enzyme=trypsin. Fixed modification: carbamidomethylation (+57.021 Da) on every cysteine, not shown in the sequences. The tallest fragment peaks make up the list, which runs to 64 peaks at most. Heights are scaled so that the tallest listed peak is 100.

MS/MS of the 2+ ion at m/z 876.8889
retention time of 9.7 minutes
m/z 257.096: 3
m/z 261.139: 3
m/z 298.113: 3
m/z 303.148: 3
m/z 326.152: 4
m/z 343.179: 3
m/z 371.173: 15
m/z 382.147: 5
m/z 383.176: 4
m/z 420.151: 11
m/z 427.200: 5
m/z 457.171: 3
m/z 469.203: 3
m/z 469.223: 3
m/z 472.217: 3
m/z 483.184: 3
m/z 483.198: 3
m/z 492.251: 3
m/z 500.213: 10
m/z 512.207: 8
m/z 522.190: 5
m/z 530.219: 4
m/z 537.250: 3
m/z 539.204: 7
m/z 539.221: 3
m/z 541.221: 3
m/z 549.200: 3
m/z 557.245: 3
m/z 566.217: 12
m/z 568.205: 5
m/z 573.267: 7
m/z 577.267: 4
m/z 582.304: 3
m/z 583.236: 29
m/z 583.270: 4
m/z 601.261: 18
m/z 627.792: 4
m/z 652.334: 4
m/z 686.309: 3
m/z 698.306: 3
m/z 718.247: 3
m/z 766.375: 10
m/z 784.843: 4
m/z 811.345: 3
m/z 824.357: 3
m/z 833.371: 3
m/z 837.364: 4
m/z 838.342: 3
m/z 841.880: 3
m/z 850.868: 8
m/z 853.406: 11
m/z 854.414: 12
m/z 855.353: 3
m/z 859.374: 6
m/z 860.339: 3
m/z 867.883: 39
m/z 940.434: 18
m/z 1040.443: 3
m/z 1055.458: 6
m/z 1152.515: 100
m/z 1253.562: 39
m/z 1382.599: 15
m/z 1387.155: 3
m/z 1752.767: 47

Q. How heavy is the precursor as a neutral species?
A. 1751.763 Da, found by subtracting 1.00728 from the m/z and multiplying the difference by 2.

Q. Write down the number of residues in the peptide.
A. The peptide has 17 residues.

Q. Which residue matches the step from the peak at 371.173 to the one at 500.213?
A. The peaks are 129.040 apart, matching glutamate (E) with residue mass 129.043.

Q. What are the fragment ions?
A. 652.334 -> y6 | 766.375 -> y7 | 853.406 -> y8 | 427.200 -> y8(2+) | 940.434 -> y9 | 1055.458 -> y10 | 1152.515 -> y11 | 1253.562 -> y12 | 1382.599 -> y13 | 371.173 -> b4 | 500.213 -> b5 | 601.261 -> b6 | 698.306 -> b7 | 492.251 -> y4-H2O | 483.184 -> b5-NH3 | 583.236 -> b6-H2O | 472.217 -> a5 | 867.883 -> parent-H2O(2+) | 1752.767 -> parent | 854.414 -> y8 iso1

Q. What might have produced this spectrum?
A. ANNAETPDSSNAADTFK (near certain, 99%)